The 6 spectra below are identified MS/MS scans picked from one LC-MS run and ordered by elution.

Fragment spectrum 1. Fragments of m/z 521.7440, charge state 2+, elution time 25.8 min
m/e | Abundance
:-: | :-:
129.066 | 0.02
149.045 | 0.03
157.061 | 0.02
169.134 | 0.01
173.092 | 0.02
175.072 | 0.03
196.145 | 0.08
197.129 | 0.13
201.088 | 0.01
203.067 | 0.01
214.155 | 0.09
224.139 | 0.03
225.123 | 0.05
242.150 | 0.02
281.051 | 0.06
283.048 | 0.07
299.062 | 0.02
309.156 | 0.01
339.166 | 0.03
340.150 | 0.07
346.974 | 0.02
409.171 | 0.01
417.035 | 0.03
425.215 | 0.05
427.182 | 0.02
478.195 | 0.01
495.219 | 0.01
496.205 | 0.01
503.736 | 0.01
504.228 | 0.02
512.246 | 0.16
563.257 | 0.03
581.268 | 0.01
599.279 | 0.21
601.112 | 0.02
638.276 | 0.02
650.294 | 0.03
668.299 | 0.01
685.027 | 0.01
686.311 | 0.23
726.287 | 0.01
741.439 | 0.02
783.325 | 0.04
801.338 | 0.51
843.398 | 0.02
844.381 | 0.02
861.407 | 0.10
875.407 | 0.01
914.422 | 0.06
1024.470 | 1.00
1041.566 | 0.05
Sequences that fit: {"QLDSSSSRY": 0.99}
Bonds covered: 7 of 8
Protein match: Conserved oligomeric Golgi complex subunit 1 (COG1, Q8WTW3)
Precursor neutral mass: 1041.473 Da
What each peak is: 801.338 y(7); 686.311 y(6); 599.279 y(5); 512.246 y(4); 861.407 b(8); 214.155 a(2); 340.150 b(3)-NH3; 914.422 y(8); 225.123 b(2)-NH3; 425.215 y(3); 783.325 y(7)-H2O; 224.139 b(2)-H2O; 175.072 int SS; 339.166 b(3)-H2O; 427.182 b(4)-NH3; 843.398 b(8)-H2O; 844.381 b(8)-NH3; 242.150 b(2); 157.061 int SS-H2O; 495.219 y(4)-NH3; 203.067 int DS; 581.268 y(5)-H2O; 668.299 y(6)-H2O

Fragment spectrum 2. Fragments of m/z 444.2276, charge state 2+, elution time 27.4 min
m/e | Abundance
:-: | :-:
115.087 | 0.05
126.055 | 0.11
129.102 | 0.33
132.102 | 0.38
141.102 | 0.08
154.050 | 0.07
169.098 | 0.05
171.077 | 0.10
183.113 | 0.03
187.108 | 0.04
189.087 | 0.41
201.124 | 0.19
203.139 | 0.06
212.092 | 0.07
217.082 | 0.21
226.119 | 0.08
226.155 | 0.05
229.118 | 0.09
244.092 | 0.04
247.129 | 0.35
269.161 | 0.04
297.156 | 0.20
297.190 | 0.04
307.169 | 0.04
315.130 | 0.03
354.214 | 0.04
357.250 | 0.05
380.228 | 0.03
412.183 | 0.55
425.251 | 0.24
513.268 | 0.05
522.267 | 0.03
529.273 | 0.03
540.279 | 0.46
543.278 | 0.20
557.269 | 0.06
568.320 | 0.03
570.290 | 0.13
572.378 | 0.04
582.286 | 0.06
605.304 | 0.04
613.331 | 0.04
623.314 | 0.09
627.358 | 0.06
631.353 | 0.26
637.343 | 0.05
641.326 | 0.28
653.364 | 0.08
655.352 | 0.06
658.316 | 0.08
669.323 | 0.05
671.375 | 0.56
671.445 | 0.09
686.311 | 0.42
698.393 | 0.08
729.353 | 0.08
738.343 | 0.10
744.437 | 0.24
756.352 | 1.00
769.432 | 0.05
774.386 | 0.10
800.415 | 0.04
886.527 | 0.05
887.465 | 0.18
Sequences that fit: {"SEKPAGADL": 0.99}
Bonds covered: 7 of 8
Protein match: Elongin-A (ELOA, Q14241)
Precursor neutral mass: 886.441 Da
What each peak is: 756.352 b(8); 671.375 y(7); 412.183 int PAGAD; 189.087 a(2); 132.102 y(1); 247.129 y(2); 641.326 b(7); 217.082 b(2); 543.278 y(6); 297.156 int PAGA; 570.290 b(6); 738.343 b(8)-H2O; 623.314 b(7)-H2O; 229.118 y(2)-H2O; 141.102 int PA-CO; 653.364 y(7)-H2O; 226.119 int PAG; 513.268 b(5); 169.098 int PA; 226.155 int KP; 297.190 int KPA; 354.214 int KPAG; 613.331 a(7); 244.092 int GAD; 800.415 y(8); 315.130 int AGAD
Further peaks fit a co-eluting peptide: AAISRAQAV [z=2] - 631.353 y(6); 698.393 b(7); 744.437 y(7); 769.432 b(8)

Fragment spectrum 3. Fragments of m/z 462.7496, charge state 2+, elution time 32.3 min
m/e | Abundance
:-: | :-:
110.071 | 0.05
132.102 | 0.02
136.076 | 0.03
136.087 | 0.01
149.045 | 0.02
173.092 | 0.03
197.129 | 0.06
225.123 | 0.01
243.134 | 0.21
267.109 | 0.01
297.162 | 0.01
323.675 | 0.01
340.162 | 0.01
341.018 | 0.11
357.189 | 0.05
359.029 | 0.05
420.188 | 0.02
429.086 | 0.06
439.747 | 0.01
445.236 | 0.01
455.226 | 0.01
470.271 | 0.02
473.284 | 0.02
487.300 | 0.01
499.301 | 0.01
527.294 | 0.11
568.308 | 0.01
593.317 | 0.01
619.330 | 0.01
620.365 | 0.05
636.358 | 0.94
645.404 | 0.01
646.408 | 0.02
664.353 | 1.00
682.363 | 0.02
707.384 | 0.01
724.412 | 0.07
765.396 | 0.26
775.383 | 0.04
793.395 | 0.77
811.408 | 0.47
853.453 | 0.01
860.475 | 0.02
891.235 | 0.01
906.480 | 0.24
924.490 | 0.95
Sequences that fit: {"AERLGHEL": 0.99}
Bonds covered: 7 of 7
Protein match: Nuclear mitotic apparatus protein 1 (NUMA1, Q14980)
Precursor neutral mass: 923.485 Da
What each peak is: 664.353 b(6); 924.490 parent; 636.358 a(6); 793.395 b(7); 765.396 a(7); 243.134 y(2)-H2O; 527.294 b(5); 724.412 y(6); 110.071 H immonium; 357.189 b(3); 775.383 b(7)-H2O; 173.092 a(2); 470.271 b(4); 132.102 y(1); 853.453 y(7); 267.109 int HE; 568.308 y(5); 499.301 a(5); 323.675 b(6)-H2O++; 707.384 y(6)-NH3; 455.226 y(4); 340.162 b(3)-NH3

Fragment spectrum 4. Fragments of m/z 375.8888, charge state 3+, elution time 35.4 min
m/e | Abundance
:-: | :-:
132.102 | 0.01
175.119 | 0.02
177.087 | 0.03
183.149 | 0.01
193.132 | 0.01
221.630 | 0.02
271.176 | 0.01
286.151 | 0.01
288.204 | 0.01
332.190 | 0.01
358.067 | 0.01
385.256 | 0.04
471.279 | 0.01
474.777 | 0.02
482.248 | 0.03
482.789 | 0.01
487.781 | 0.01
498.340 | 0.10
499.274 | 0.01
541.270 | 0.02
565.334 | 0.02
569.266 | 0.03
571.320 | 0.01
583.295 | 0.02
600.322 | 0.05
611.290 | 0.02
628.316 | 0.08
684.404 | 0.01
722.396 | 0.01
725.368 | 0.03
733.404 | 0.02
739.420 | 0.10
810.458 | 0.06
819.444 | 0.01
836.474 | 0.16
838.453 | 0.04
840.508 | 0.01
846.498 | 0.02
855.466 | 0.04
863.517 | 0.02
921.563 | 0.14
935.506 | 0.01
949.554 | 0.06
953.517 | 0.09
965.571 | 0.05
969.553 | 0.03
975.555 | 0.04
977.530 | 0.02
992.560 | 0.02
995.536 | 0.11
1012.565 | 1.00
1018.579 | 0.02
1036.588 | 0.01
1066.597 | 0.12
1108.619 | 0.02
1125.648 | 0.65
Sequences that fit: {"RERGEPIRL": 0.90}
Bonds covered: 8 of 8
Protein match: Pre-mRNA-splicing factor 18 (PRPF18, Q99633)
Precursor neutral mass: 1124.645 Da
What each peak is: 1125.648 parent; 498.340 y(4); 628.316 b(5); 810.458 a(7); 600.322 a(5); 838.453 b(7); 482.248 b(4)-NH3; 725.368 b(6); 969.553 y(8); 977.530 b(8)-NH3; 611.290 b(5)-NH3; 221.630 b(3)++; 286.151 b(2); 840.508 y(7); 132.102 y(1); 499.274 b(4); 471.279 a(4); 288.204 y(2); 684.404 y(6); 271.176 y(2)-NH3

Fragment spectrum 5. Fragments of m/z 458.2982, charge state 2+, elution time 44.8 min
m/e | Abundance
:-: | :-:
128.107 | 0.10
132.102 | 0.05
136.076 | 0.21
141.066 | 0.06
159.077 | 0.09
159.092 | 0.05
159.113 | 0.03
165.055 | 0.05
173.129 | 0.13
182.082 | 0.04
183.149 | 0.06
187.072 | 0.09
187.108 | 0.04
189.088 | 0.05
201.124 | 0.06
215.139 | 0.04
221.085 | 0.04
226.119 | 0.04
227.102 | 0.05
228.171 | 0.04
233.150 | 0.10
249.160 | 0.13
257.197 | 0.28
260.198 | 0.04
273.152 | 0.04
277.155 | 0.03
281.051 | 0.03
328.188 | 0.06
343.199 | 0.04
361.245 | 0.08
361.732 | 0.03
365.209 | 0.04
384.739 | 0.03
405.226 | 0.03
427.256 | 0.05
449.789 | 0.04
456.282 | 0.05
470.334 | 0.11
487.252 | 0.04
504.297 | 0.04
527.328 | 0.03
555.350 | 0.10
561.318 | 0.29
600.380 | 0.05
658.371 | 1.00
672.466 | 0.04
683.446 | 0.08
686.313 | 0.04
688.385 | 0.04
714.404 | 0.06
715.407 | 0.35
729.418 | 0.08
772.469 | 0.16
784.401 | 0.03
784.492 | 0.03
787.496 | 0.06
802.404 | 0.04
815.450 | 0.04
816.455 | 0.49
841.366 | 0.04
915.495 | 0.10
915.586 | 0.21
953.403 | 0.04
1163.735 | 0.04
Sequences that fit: {"KDVLVKTL": 0.85, "other": 0.15}
Bonds covered: 7 of 7
Protein match: Centrosomal protein of 192 kDa (CEP192, Q8TEP8)
Precursor neutral mass: 914.582 Da
What each peak is: 915.586 parent; 233.150 y(2); 555.350 b(5); 361.245 y(3); 683.446 b(6); 787.496 y(7); 132.102 y(1); 227.102 b(2)-NH3; 456.282 b(4); 215.139 y(2)-H2O; 343.199 b(3); 449.789 parent-NH3++; 226.119 b(2)-H2O; 672.466 y(6); 784.492 b(7)

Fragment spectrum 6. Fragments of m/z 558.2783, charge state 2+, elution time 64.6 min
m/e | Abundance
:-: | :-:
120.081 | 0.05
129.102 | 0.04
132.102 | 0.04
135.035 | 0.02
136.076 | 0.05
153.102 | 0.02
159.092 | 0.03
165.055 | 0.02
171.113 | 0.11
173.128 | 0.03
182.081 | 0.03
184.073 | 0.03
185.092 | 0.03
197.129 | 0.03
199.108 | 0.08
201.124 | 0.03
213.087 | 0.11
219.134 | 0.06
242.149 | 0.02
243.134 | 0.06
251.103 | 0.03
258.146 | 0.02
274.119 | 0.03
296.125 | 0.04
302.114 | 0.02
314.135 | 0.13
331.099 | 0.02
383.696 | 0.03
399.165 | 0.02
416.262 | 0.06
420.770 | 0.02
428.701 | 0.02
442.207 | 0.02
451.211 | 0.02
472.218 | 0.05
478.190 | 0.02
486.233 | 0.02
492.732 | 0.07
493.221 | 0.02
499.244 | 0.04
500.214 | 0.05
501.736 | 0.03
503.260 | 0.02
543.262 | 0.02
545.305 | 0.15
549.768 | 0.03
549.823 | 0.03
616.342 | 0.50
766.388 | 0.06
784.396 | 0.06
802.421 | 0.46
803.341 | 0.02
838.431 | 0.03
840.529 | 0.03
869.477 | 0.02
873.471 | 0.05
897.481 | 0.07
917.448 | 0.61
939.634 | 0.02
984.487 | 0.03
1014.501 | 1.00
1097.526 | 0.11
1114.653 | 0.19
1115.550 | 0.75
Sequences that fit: {"TPDWAERQL": 0.99}
Bonds covered: 8 of 8
Protein match: MHC class II transactivator (CIITA, P33076)
Precursor neutral mass: 1114.542 Da
What each peak is: 1014.501 y(8); 1115.550 parent; 917.448 y(7); 616.342 y(5); 802.421 y(6); 545.305 y(4); 314.135 b(3); 171.113 a(2); 213.087 int PD; 199.108 b(2); 492.732 b(8)++; 416.262 y(3); 243.134 y(2)-NH3; 500.214 b(4); 472.218 a(4); 296.125 b(3)-H2O; 499.244 y(8)-NH3++; 132.102 y(1); 159.092 W immonium; 185.092 int PD-CO; 274.119 int DW-CO; 549.768 parent-NH3++; 302.114 int DW; 242.149 y(2)-H2O; 428.701 b(7)++; 399.165 int PDW

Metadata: The analysed material came from Homo sapiens. Sample conditions: material: primary tumor tissue (large intestine); clinical group: colorectal adenocarcinoma; extract: HLA class I peptides (W6/32 immunoprecipitation). No protease was added before measurement. The mass spectrometer was Orbitrap Ascend.